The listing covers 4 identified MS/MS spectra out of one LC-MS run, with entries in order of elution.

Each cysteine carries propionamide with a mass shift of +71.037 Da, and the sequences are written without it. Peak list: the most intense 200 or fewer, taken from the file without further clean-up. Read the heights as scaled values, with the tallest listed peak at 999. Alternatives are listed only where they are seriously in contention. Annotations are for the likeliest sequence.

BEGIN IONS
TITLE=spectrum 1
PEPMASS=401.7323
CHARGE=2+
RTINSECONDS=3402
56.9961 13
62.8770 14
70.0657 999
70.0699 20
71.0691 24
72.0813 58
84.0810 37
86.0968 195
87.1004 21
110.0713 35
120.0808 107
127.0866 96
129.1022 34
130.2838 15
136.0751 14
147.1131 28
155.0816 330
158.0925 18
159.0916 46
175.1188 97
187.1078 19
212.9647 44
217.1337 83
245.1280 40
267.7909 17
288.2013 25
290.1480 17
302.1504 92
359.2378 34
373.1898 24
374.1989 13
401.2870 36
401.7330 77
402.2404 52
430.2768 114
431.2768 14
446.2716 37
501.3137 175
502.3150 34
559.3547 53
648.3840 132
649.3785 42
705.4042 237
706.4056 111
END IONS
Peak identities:
175.12 y1
288.20 y2
359.24 y3
430.28 y4
501.31 y5
648.38 y6
705.40 y7
155.08 b2
302.15 b3
373.19 b4
158.09 y1-NH3
127.09 a2
401.73 parent++
290.15 internal FAA
70.07 imm(P)
86.10 imm(L/I)
120.08 imm(F)
71.07 imm(P) isotope
87.10 imm(L/I) isotope
431.28 y4 isotope
502.32 y5 isotope
706.41 y7 isotope
Putative IDs:
1. PGFAAALR, secure, 99%

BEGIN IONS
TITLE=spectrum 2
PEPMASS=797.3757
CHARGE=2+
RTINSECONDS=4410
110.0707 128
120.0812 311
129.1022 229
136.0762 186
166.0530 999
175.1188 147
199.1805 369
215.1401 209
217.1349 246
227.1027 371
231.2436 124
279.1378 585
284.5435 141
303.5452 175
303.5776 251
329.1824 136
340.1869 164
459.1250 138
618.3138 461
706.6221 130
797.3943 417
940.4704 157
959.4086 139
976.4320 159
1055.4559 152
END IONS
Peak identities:
166.05 y1
279.14 y2
618.31 y5
215.14 b2
329.18 b3
976.43 b9
959.41 b9-NH3
227.10 internal EP
340.19 internal PEL
120.08 imm(F)
Putative IDs:
1. TLNFNAEGEPELLM[Oxidation], probable, 90%

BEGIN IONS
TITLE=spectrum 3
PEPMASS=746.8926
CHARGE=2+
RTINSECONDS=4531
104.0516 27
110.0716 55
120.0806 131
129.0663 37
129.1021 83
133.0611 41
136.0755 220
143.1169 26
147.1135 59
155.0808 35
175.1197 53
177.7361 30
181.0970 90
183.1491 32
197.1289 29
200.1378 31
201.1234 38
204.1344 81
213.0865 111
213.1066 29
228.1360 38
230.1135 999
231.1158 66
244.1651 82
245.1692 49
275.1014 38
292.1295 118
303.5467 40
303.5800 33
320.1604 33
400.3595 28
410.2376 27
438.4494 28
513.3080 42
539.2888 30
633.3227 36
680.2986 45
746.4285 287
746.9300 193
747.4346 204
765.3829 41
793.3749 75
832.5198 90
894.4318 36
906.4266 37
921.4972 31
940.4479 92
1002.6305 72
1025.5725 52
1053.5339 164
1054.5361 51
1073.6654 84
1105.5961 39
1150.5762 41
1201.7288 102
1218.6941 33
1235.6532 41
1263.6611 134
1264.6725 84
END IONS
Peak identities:
133.06 y1
230.11 y2
680.30 b7
793.37 b8
940.45 b9
1053.53 b10
1150.58 b11
1263.66 b12
213.09 y2-NH3
129.10 a2
765.38 a8
110.07 imm(H)
120.08 imm(F)
231.12 y2 isotope
1054.54 b10 isotope
1264.67 b12 isotope
Putative IDs:
1. GVSSPDHIFLPIPN, secure, 99%

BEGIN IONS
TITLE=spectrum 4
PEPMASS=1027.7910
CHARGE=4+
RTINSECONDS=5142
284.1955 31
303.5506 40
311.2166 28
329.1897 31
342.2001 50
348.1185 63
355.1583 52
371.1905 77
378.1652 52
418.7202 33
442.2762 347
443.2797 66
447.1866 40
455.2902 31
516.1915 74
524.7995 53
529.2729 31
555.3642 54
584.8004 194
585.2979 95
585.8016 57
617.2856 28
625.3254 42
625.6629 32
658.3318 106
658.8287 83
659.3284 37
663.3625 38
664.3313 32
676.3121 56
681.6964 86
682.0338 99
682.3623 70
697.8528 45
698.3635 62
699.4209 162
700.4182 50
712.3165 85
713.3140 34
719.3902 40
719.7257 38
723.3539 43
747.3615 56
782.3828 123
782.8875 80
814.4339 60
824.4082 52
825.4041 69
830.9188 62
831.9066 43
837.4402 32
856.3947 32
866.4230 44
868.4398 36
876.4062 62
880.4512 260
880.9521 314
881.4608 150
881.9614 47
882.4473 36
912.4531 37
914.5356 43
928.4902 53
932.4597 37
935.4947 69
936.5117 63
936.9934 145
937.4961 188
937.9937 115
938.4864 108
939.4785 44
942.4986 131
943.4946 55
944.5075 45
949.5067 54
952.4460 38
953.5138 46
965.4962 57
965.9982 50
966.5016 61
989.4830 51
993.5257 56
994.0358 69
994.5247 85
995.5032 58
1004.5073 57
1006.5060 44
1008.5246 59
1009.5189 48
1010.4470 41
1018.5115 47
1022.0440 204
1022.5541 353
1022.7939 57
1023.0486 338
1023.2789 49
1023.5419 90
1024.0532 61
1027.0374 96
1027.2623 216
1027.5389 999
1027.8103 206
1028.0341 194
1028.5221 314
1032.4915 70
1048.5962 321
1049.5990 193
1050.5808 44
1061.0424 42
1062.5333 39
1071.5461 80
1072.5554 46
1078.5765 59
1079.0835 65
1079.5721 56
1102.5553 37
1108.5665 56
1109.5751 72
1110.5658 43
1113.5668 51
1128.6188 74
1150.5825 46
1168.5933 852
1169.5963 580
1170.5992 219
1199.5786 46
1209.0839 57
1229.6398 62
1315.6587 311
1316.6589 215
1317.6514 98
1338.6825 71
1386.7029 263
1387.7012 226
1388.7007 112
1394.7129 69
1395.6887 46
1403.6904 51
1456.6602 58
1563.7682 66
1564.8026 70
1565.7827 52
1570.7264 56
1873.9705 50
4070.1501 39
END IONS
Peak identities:
442.28 y4
555.36 y5
699.42 y7
814.43 y8
942.50 y9
1071.55 y10
1168.59 y11
584.80 y11++
1315.66 y12
658.33 y12++
1386.70 y13
418.72 b8++
949.51 b9
1048.60 b10
524.80 b10++
1563.77 b15
782.38 b15++
830.92 b16++
880.45 b17++
936.99 b18++
993.53 b19++
1022.04 b20++
1078.58 b21++
1150.58 y11-H2O
1108.57 y21-NH3++
625.33 b6-NH3
1128.62 b11-NH3
928.49 b18-NH3++
1022.55 parent-H2O++++
1022.79 parent-NH3++++
1027.04 parent++++
284.20 internal ILG
355.16 internal PEQ
371.19 internal VPSS
378.17 internal VYD
516.19 internal PSSED
529.27 internal PVQGF
443.28 y4 isotope
585.30 y11++ isotope
585.80 y11++ 2nd isotope
658.83 y12++ isotope
659.33 y12++ 2nd isotope
700.42 y7 isotope
782.89 b15++ isotope
880.95 b17++ isotope
881.46 b17++ 2nd isotope
881.96 b17++ 3rd isotope
937.50 b18++ isotope
937.99 b18++ 2nd isotope
943.49 y9 isotope
994.04 b19++ isotope
1023.05 parent-NH3++++ isotope
1049.60 b10 isotope
1072.56 y10 isotope
1079.08 b21++ isotope
1169.60 y11 isotope
1170.60 y11 2nd isotope
1316.66 y12 isotope
1317.65 y12 2nd isotope
1387.70 y13 isotope
1388.70 y13 2nd isotope
Putative IDs:
1. LPVQGFGHLVPSSEDPVILGIVYDSVAFPEQDGSLPGLR as its M+3 isotope, secure, 99%

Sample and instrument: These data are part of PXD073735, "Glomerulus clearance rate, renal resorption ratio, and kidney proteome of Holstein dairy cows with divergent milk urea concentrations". Material from Bos taurus was analysed. Conditions of this sample: strain: German Holstein; material: kidney cortex and medulla; medium: total mixed ration, 15% crude protein. The proteins had been digested by trypsin. The instrument in this experiment was Q Exactive HF.